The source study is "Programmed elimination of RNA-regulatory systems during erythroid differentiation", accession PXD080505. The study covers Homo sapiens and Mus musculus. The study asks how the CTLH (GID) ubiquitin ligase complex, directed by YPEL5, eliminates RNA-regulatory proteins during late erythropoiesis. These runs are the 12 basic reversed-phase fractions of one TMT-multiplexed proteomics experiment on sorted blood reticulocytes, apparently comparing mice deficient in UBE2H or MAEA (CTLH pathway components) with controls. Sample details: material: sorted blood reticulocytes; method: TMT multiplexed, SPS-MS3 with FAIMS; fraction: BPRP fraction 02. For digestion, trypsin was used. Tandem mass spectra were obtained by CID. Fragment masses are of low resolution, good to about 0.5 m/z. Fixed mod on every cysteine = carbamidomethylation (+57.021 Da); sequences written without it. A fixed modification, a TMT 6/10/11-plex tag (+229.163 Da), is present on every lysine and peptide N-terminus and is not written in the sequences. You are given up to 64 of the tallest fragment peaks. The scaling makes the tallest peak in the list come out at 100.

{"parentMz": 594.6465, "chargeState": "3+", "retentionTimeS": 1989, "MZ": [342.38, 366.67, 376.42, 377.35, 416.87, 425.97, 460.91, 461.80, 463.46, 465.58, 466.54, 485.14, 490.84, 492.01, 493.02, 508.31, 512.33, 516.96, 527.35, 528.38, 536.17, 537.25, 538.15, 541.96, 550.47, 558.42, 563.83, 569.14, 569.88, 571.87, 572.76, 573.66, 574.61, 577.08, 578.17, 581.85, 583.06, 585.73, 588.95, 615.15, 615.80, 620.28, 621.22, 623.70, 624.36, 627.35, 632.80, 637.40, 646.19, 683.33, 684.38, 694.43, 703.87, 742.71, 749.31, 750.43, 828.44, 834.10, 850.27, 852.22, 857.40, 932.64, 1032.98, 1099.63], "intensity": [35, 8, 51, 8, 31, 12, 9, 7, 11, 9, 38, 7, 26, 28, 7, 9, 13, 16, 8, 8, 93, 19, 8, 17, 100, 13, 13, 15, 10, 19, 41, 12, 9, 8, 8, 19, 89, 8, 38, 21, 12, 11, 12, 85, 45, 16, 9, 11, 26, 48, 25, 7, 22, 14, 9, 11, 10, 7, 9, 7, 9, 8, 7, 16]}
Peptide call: AVQVDDNQFCK, very strong, 99%
Mods: only the fixed ones | Elemental formula: C71[13C]8H126N18[15N]2O24S | Calculated mass: 1780.9184 Da | Error: -0.4 ppm | Cleavages seen: 5 of 10 | Organism: Mus musculus | Measured neutral mass: 1780.918 Da | Order not shown by the fragments: A1-V4, N7-Q8
Annotation: b8^2 (550.47) | y2 (536.17) | b9^2 (623.70) | y1 (376.42) | y3 (683.33) | prec-H2O^3 (588.95) | y3^2 (342.38) | y3 isotope (684.38) | b10^2 (703.87) | y2 isotope (537.25) | b8 (1099.63) | b4 (627.35) | y5^2 (463.46) | b6 (857.40) | y1 isotope (377.35)